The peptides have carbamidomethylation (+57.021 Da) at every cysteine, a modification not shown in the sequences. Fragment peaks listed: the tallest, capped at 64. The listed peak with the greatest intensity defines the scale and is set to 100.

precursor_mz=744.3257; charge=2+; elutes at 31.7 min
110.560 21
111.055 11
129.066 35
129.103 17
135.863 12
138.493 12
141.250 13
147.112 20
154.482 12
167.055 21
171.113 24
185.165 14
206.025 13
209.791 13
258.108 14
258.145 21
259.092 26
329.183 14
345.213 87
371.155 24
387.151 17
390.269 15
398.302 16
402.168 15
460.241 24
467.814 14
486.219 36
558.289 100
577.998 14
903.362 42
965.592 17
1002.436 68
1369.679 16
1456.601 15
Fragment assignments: 147.11: y1, 558.29: y5, 903.36: y8, 1002.44: y9, 129.07: b2, 258.11: b3, 387.15: b4, 486.22: b5, 129.10: y1-H2O, 329.18: y3-NH3, 111.06: b2-H2O, 259.09: internal EE
Suggested sequence: GAEEVVDDDPDQAK
Reliability: 99%
PTMs: none | Mass error: -3.7 ppm | Explained intensity: 48% | Cleavages seen: 7 of 13 | Source protein: Eukaryotic translation initiation factor 4 gamma, 1a (EIF4G1, A0A671UT41) | Location: 871-884 | Protein's organism: Sparus aurata | Residues whose order the peaks leave open: G1-A2, P10-A13

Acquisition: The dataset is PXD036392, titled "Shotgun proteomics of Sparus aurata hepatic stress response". organism=Sparus aurata. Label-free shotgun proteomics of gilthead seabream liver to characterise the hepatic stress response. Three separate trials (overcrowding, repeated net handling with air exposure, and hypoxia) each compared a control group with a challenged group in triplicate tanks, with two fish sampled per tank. Experimental condition: material: liver; trial: net handling; time: 45 days. Cleaved with trypsin. Mass spectrometer used: Q Exactive.